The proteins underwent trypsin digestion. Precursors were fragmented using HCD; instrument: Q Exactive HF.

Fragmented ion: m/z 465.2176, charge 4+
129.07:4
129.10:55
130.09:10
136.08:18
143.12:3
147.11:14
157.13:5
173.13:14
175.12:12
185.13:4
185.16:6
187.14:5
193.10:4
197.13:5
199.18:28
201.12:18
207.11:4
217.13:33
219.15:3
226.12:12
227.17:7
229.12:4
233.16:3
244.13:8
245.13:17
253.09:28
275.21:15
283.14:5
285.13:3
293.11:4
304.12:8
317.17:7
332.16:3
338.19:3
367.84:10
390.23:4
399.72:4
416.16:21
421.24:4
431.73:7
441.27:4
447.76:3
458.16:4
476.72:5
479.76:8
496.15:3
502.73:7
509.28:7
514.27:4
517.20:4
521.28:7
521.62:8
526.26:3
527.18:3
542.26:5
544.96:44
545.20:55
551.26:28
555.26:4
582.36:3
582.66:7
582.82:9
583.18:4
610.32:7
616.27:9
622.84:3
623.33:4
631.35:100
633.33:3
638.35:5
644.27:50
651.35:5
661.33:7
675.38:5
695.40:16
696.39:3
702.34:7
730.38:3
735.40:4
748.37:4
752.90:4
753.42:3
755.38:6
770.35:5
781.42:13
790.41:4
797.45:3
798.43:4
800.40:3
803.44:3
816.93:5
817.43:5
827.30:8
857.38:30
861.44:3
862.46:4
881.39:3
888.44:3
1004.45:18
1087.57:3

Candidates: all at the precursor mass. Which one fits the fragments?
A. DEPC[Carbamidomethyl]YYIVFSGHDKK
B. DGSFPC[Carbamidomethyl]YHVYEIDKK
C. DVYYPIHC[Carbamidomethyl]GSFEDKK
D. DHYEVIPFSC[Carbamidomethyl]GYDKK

The answer is D, DHYEVIPFSC[Carbamidomethyl]GYDKK. Matched b and y ions by option: 3 for A, 5 for B, 3 for C and 14 for D.

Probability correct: 99%
What each peak is:
545.20	b4
129.10	y1-H2O
644.27	b5
857.38	y7
551.26	y9^2
253.09	b2
416.16	b3
136.08	imm Y
1004.45	y8
275.21	y2
147.11	y1
367.84	y9^3
130.09	y1-NH3
616.27	a5
610.32	y5
502.73	y8^2
770.35	y6
390.23	y3
517.20	a4
496.15	internal-C[Carbamidomethyl]GYD
332.16	internal-PFS
527.18	b4-H2O